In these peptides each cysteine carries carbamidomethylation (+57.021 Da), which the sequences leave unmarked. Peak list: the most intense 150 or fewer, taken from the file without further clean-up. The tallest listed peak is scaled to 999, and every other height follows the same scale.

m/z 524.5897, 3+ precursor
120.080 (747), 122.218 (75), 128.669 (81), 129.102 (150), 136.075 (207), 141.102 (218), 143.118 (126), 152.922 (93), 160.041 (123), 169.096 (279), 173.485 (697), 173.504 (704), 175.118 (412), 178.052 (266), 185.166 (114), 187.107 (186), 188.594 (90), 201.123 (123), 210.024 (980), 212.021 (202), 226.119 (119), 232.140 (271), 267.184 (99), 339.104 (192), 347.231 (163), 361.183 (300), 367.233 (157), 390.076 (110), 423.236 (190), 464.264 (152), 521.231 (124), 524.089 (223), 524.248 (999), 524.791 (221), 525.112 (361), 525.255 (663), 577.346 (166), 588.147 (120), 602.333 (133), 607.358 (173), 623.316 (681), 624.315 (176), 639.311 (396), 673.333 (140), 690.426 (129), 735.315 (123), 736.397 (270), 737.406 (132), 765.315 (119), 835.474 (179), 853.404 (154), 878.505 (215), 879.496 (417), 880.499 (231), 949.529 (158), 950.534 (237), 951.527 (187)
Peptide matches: {"LDGCTAFALVYEGR": 0.90}
Calculated monoisotopic mass: 1570.7450 Da
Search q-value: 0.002
Protein: Bifunctional 3'-phosphoadenosine 5'-phosphosulfate synthase 1 (Papss1, Q60967)
Organism: Mus musculus
Order taken from the database: L1-F7, V10-Y11
Matched peaks:
120.080 → imm F
136.075 → imm Y
175.118 → y1
201.123 → a2
232.140 → y2
361.183 → y3
623.316 → y5
624.315 → y5 13C
736.397 → y6
737.406 → y6 13C
765.315 → b7

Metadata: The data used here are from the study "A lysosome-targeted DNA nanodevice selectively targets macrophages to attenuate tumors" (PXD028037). Taxonomy: Mus musculus. Cleaved with trypsin. How were the spectra acquired? On Orbitrap Fusion Lumos, using HCD.